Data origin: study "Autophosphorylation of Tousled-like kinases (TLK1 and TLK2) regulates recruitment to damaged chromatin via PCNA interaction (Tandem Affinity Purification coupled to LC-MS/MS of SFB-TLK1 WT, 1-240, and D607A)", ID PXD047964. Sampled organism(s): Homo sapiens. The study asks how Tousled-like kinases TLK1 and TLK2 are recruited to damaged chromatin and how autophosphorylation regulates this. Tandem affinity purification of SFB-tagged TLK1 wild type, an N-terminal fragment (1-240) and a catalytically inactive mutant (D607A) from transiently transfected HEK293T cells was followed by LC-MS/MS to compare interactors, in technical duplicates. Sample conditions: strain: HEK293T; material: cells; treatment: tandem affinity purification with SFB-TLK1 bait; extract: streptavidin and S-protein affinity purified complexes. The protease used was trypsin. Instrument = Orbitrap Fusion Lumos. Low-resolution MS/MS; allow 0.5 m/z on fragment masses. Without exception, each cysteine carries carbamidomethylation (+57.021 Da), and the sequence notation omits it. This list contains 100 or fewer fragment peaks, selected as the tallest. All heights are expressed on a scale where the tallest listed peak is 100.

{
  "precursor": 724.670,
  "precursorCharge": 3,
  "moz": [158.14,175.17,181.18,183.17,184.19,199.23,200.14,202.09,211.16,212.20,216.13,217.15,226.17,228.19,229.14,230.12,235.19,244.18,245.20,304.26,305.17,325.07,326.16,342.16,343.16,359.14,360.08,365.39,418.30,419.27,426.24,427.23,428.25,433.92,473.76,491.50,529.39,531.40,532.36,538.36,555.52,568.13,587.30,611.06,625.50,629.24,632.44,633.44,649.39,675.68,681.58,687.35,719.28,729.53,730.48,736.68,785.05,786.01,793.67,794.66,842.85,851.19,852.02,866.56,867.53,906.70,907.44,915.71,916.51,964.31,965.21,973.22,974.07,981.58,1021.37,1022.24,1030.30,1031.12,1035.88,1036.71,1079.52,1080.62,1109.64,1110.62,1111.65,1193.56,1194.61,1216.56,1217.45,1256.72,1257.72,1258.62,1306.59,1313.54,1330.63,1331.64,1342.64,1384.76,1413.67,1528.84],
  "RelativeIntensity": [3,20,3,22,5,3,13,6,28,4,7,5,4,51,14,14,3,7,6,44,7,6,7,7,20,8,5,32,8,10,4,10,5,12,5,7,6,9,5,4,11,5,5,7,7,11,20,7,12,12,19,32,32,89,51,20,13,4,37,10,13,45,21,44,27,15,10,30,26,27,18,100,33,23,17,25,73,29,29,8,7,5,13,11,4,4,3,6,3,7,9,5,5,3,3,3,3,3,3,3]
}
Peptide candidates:
1. INN(+0.98)EDNSQFKDHPTLNER (75%)
2. INNEDN(+0.98)SQFKDHPTLNER (15%)
3. INNEDNSQ(+0.98)FKDHPTLNER (5%)
The peaks do not settle the modification site.
Protein match: Serine/threonine-protein kinase tousled-like 1 (TLK1, Q9UKI8) | Location: 438-455 | Neutral mass: 2170.988 Da
Peak assignments for the leading candidate:
* 158.14 = y(1)-NH3+
* 175.17 = y(1)+
* 200.14 = a(2)+
* 211.16 = b(2)-NH3+
* 228.19 = b(2)+
* 304.26 = y(2)+
* 326.16 = b(3)-NH3+
* 343.16 = b(3)+
* 365.39 = y(6)++
* 418.30 = y(3)+
* 433.92 = y(7)++
* 531.40 = y(4)+
* 555.52 = y(9)++
* 587.30 = b(5)+
* 629.24 = y(10)++
* 632.44 = y(5)+
* 633.44 = y(5)+ 13C
* 649.39 = y(16)+++
* 687.35 = y(17)+++
* 729.53 = y(6)+
* 730.48 = y(6)+ 13C
* 736.68 = y(12)++
* 793.67 = y(13)++
* 851.19 = y(14)++
* 866.56 = y(7)+
* 867.53 = y(7)+ 13C
* 906.70 = y(15)-H2O++
* 915.71 = y(15)++
* 973.22 = y(16)++
* 981.58 = y(8)+
* 1030.30 = y(17)++
* 1109.64 = y(9)+
* 1110.62 = y(9)+ 13C
* 1256.72 = y(10)+
* 1306.59 = b(11)+
* 1384.76 = y(11)+